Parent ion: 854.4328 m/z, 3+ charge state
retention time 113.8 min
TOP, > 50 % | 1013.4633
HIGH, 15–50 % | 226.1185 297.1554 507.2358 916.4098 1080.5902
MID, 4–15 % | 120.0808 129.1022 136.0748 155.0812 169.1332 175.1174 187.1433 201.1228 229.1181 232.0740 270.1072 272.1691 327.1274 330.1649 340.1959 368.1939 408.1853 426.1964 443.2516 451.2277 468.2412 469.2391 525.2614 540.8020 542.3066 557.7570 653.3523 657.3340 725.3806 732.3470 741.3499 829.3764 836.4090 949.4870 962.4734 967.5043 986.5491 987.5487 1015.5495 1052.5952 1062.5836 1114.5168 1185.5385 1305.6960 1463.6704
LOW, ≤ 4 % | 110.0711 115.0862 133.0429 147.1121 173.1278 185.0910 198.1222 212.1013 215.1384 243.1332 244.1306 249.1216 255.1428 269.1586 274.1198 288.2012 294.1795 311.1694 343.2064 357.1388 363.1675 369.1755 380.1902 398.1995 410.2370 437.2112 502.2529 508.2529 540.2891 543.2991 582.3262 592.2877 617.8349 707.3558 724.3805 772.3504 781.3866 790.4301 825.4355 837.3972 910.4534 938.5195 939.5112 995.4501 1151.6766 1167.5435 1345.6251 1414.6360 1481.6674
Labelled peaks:
mz,ion
175.1174,y1 +R
272.1691,y2 +P
343.2064,y3 +A
542.3066,y5 +AQ
657.3340,y6 +D
772.3504,y7 +D
829.3764,y8 +G
916.4098,y9 +S
1013.4633,y10 +P
507.2358,y10^2
1114.5168,y11 +T
557.7570,y11^2
1185.5385,y12 +A
741.3499,y16^2
155.0812,b2 +GP
212.1013,b3 +G
327.1274,b4 +D
426.1964,b5 +V
525.2614,b6 +V
725.3806,b8 +SI
967.5043,b10 +EI
1080.5902,b11 +L
1305.6960,b14 +PGA
255.1428,y2-NH3
995.4501,y10-H2O
1167.5435,y12-H2O
1463.6704,y16-H2O
732.3470,y16-H2O^2
910.4534,y19-NH3^2
408.1853,b5-H2O
836.4090,b9-H2O
949.4870,b10-H2O
1062.5836,b11-H2O
398.1995,a5
939.5112,a10
1052.5952,a11
173.1278,int SI-CO
185.0910,int PS
201.1228,int SI
215.1384,int IE-CO
226.1185,int PGA
243.1332,int IE
270.1072,int PGD
297.1554,int QAP
330.1649,int SIE
357.1388,int PSGD
368.1939,int AQAP
369.1755,int PGDV
443.2516,int SIEI
468.2412,int PGDVV
469.2391,int PGAAAT
Possible sequences:
1) GPGDVVSIEILPGAAATPSGDDAQAPR (prob. 99%)
Molecular formula: C109H177N31O40; Calculated mass: 2560.2769 Da; Intensity explained: 70%; Observed mass: 2560.277 Da; Residues whose order the peaks leave open: G1-P2, S7-I8, E9-I10, P12-A14, A23-Q24

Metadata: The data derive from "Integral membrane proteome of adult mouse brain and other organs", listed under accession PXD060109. The biological material was derived from Mus musculus. Protein digestion was performed with trypsin.